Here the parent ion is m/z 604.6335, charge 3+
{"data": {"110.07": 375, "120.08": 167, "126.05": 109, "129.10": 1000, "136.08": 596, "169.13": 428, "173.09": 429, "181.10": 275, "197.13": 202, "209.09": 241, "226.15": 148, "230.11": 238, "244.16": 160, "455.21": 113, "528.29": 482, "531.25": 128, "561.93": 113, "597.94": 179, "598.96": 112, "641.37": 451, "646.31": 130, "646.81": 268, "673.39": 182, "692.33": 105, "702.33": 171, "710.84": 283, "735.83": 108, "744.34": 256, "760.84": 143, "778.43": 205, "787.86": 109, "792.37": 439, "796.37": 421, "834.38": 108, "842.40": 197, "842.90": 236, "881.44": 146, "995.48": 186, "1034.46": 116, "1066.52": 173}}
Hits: {"KPVEEYANCHLARAPN": "almost certain, 99%"}
Molecular formula: C78H122N24O24S | Theoretical neutral mass: 1810.8785 Da | Mass error: +0.1 ppm | Intensity explained: 43% | Cleavages seen: 10 of 15 | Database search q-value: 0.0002 | Protein's organism: Homo sapiens
Peak annotations: Imm-Y (136.08); y5 (528.29); y6 (641.37); Imm-H (110.07); y13++ (744.34); y2 (230.11); y15++ iso1 (842.90); y7 (778.43); y15++ (842.40); y9 (995.48); y10 (1066.52); b2 (226.15); y8 (881.44); b9 (1034.46); y15+++ (561.93); internal PVEE (455.21); prec-NH3+++ (598.96); y13-NH3++ (735.83)

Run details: The origin of the sample is Homo sapiens. HLA ligandomics of clear cell renal cell carcinoma tumors, paired non-tumor kidney tissue and benign tissues was used to find tumor-exclusive HLA-presented peptides. These were intersected with ccRCC-enriched pathway genes from transcriptomics to propose immunotherapy targets. Conditions of this sample: material: tumor tissue; clinical group: clear cell renal cell carcinoma; extract: HLA class II peptides (Tü39 and L243 immunoprecipitation). Digestion: none; peptides measured without protease treatment. Fragment spectra were generated by HCD and measured on LTQ Orbitrap.